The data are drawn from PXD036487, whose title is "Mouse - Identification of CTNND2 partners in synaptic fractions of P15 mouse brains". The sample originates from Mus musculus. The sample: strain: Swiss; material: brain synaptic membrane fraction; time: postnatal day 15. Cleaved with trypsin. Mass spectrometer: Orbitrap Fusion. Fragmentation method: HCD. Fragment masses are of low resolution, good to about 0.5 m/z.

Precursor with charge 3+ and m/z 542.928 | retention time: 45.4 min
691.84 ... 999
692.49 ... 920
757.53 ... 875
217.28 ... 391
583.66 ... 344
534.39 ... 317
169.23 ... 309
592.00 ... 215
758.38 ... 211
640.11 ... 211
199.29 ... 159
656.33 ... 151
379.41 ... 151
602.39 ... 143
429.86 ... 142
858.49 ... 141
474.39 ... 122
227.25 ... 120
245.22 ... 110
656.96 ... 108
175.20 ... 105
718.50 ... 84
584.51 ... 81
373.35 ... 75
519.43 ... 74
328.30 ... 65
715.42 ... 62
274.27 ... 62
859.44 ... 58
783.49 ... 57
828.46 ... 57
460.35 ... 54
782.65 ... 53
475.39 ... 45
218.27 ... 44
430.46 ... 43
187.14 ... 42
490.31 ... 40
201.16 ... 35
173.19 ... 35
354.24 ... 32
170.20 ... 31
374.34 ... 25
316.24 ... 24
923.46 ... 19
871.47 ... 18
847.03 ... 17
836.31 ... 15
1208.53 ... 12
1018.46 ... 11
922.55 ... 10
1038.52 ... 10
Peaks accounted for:
* 175.20 = y1 +R
* 460.35 = y3 +RE
* 592.00 = y9^2
* 656.33 = y10^2 +E
* 691.84 = y11^2 +A
* 757.53 = y12^2 +M
* 245.22 = b2 +IM
* 316.24 = b3 +A
* 227.25 = b2-18
* 217.28 = a2
Match: IMAEFFQQGDRER
Match confidence: 0.99
Mods: none; Chemical formula: C70H107N21O22S; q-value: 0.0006; Neutral mass: 1625.762 Da; Order not fixed by the main ion series: F5-D10, R11-E12